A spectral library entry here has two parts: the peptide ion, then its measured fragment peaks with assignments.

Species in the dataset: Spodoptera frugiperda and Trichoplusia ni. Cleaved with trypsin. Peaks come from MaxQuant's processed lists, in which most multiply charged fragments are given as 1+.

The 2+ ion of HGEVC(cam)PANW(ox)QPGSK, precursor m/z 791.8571
110.072 = 70.8 immonium H
129.102 = 12.2 y1-H2O
130.086 = 5.0 y1-NH3
147.113 = 8.8 y1
155.081 = 5.7 int(PG)
167.093 = 6.2 a2
175.087 = 12.4
195.088 = 44.0 b2
216.134 = 10.3 y2-H2O
234.145 = 13.4 y2
242.113 = 10.9 int(PGS)
283.140 = 7.5 int(PAN)
291.166 = 10.4 y3
306.119 = 23.8 b3-H2O
324.130 = 30.2 b3
370.209 = 11.9 y4-H2O
386.240 = 6.2
388.219 = 100.0 y4
395.203 = 9.0 a4
423.198 = 20.6 b4
485.215 = 8.5 int(PANW(ox))
492.220 = 7.0
498.267 = 5.5 y5-H2O
499.252 = 13.2 y5-NH3
502.242 = 6.3
555.234 = 7.8 a5
583.229 = 33.5 b5
596.245 = 6.2
613.272 = 13.5 int(PANW(ox)Q)
700.341 = 7.2 y6-H2O
751.319 = 11.5 b7
832.396 = 5.3 y7
865.361 = 18.4 b8
1000.484 = 21.7 y9
1067.435 = 17.9 b9
1084.462 = 6.6
1160.515 = 10.1 y10
1195.495 = 16.2 b10
1259.589 = 4.8 y11
1445.646 = 7.2 y13
How sure: strong, 90%

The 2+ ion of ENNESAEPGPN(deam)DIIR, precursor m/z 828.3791
110.072 = 8.8
136.076 = 11.1
174.066 = 23.0
175.119 = 15.6 y1
216.098 = 3.3 a2
226.082 = 11.0 b2-H2O
244.093 = 16.4 b2
323.099 = 6.1
329.193 = 15.2
340.125 = 10.3 b3-H2O
341.107 = 4.0 b3-NH3
358.136 = 5.1 b3
401.287 = 11.0 y3
442.280 = 7.7
452.139 = 4.8
469.168 = 5.4 b4-H2O
482.168 = 4.1
516.315 = 11.7 y4
539.172 = 3.1
611.203 = 4.9
628.229 = 3.4
728.395 = 3.8 y6
739.261 = 9.7
765.401 = 16.3
785.417 = 7.9 y7
865.445 = 3.8 y8-NH3
882.468 = 100.0 y8
902.325 = 5.5
977.483 = 3.5
993.499 = 7.9 y9-H2O
1011.510 = 9.2 y9
1049.364 = 4.3
1082.549 = 10.2 y10
1162.549 = 3.7
1169.582 = 17.7 y11
1298.625 = 3.8 y12
1681.843 = 7.6
1752.885 = 4.4
1839.912 = 4.7
1926.944 = 10.5
How sure: very strong, 98%

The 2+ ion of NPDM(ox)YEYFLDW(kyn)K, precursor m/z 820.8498
110.072 = 82.0
120.081 = 54.1 immonium F
129.102 = 40.6 y1-H2O
130.086 = 25.1 y1-NH3
136.076 = 100.0 immonium Y
146.060 = 18.3
147.113 = 41.9 y1
157.133 = 13.6
169.133 = 17.0
173.128 = 17.9
174.055 = 31.3
175.119 = 14.5
184.108 = 21.0 a2
185.092 = 17.9 int(PD-CO)
195.075 = 26.5 b2-NH3
197.128 = 17.1
201.123 = 17.4
212.103 = 57.5 b2
213.087 = 14.7 int(PD)
230.080 = 30.1
277.154 = 16.0
292.093 = 20.1
293.077 = 28.1
293.113 = 15.9 int(YE)
306.108 = 14.1 int(DW(kyn))
311.108 = 16.3 int(M(ox)Y)
320.160 = 37.0 y2-NH3
337.187 = 42.0 y2
360.122 = 17.3 int(PDM(ox))
452.214 = 25.8 y3
565.301 = 17.1 y4
712.368 = 18.5 y5
875.328 = 14.3
956.375 = 13.4
1027.417 = 13.0
1038.395 = 43.2
1071.510 = 17.4
1151.478 = 30.3
1180.573 = 13.1
1208.564 = 17.0
How sure: strong, 90%